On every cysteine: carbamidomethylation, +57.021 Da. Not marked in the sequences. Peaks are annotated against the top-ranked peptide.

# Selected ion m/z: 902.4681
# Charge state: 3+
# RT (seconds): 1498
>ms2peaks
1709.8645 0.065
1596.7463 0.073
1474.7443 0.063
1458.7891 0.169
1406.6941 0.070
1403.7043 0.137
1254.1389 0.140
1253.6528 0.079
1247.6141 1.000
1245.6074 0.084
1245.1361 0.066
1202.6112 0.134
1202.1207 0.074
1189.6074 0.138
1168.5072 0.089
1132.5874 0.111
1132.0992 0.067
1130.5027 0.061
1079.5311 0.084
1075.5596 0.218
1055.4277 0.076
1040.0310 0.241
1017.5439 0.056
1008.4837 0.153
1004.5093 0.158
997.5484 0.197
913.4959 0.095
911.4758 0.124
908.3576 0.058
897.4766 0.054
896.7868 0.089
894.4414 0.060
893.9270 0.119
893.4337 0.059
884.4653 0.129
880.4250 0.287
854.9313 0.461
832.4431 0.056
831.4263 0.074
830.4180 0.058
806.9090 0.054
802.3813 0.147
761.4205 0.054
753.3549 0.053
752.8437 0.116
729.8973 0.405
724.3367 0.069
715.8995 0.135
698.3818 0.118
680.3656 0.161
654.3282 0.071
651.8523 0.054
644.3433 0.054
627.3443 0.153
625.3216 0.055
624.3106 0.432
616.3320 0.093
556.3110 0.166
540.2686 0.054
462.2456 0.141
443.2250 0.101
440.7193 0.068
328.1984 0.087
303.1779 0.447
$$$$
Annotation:
303.1779  y2 +QR
654.3282  y5 +HVD
880.4250  y7 +PE
440.7193  y7++
1008.4837  y9 +GA
1079.5311  y10 +A
540.2686  y10++
1247.6141  y12 +PA
624.3106  y12++
1403.7043  y14 +GV
1474.7443  y15 +A
854.9313  y17++ +PH
911.4758  y18++ +L
1004.5093  y19++ +W
1040.0310  y20++ +A
1075.5596  y21++ +A
1132.0992  y22++ +L
1189.6074  y23++ +D
1253.6528  y24++ +Q
328.1984  b3 +AKQ
443.2250  b4 +D
556.3110  b5 +L
627.3443  b6 +A
698.3818  b7 +A
884.4653  b8 +W
997.5484  b9 +L
616.3320  b11++ +PH
651.8523  b12++ +A
680.3656  b13++ +G
1458.7891  b14 +V
729.8973  b14++
913.4959  b19++
1202.1207  b24++
1245.1361  y24-NH3++
1017.5439  b21-H2O++
896.7868  parent-NH3+++
462.2456  internal PHAGV
Best hit: AKQDLAAWLPHAGVPAAGAPEHVDQR (confident, 99%)
Calculated mass: 2704.3834 Da
Error: -0.3 ppm
Backbone bonds with an ion: 17 of 25
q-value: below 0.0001
Protein's organism: Myxococcus xanthus

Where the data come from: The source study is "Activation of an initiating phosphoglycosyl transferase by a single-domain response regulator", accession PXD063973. Sample: Myxococcus xanthus DK 1622. Recorded for this sample: strain: DK1622 background; material: cells. Proteins were cut into peptides with trypsin. Mass spectrometer Orbitrap Exploris 480, fragmentation HCD.